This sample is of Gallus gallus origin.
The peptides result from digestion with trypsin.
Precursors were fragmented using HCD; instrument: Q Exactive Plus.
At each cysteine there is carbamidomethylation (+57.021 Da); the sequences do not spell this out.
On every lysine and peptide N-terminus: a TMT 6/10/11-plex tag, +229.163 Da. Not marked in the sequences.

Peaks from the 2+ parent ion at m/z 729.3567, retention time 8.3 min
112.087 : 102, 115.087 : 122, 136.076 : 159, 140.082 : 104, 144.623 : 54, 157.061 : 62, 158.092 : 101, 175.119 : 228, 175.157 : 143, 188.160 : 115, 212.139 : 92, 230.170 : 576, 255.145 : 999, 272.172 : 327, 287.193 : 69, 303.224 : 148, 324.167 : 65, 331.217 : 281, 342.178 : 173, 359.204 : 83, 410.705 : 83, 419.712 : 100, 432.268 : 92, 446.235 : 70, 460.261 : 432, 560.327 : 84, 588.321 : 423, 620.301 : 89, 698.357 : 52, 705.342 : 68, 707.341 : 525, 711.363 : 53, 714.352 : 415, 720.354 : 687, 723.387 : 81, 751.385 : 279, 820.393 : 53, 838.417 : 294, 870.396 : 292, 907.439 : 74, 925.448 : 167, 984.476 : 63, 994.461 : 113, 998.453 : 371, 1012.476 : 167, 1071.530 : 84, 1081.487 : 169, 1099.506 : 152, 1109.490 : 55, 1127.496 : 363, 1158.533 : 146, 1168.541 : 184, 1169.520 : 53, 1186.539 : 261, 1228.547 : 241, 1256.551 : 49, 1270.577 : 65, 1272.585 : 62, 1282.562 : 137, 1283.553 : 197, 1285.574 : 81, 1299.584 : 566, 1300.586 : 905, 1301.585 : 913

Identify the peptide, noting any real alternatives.
TEQYSSSSSPR (99%)

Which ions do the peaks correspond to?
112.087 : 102 immonium R-NH3, 115.087 : 122 unassigned, 136.076 : 159 immonium Y, 140.082 : 104 unassigned, 144.623 : 54 unassigned, 157.061 : 62 unassigned, 158.092 : 101 y1-NH3, 175.119 : 228 y1, 175.157 : 143 unassigned, 188.160 : 115 unassigned, 212.139 : 92 unassigned, 230.170 : 576 cleaved tag, 255.145 : 999 y2-NH3, 272.172 : 327 y2, 287.193 : 69 unassigned, 303.224 : 148 a1, 324.167 : 65 unassigned, 331.217 : 281 b1, 342.178 : 173 y3-NH3, 359.204 : 83 y3, 410.705 : 83 unassigned, 419.712 : 100 unassigned, 432.268 : 92 a2, 446.235 : 70 y4, 460.261 : 432 b2, 560.327 : 84 a3, 588.321 : 423 b3, 620.301 : 89 y6, 698.357 : 52 unassigned, 705.342 : 68 unassigned, 707.341 : 525 y7, 711.363 : 53 unassigned, 714.352 : 415 unassigned, 720.354 : 687 precursor-H2O^2, 723.387 : 81 a4, 751.385 : 279 b4, 820.393 : 53 unassigned, 838.417 : 294 b5, 870.396 : 292 y8, 907.439 : 74 b6-H2O, 925.448 : 167 b6, 984.476 : 63 unassigned, 994.461 : 113 b7-H2O, 998.453 : 371 y9, 1012.476 : 167 b7, 1071.530 : 84 unassigned, 1081.487 : 169 b8-H2O, 1099.506 : 152 b8, 1109.490 : 55 y10-H2O, 1127.496 : 363 y10, 1158.533 : 146 unassigned, 1168.541 : 184 b9-H2O, 1169.520 : 53 b9-NH3, 1186.539 : 261 b9, 1228.547 : 241 unassigned, 1256.551 : 49 unassigned, 1270.577 : 65 unassigned, 1272.585 : 62 unassigned, 1282.562 : 137 unassigned, 1283.553 : 197 unassigned, 1285.574 : 81 unassigned, 1299.584 : 566 unassigned, 1300.586 : 905 unassigned, 1301.585 : 913 unassigned

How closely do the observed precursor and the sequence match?
The deviation from the calculated m/z of 729.3571 is -0.6 ppm.

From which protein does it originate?
Eukaryotic elongation factor 2 kinase (EEF2K, A0A8V0Z243), residues 66 to 76.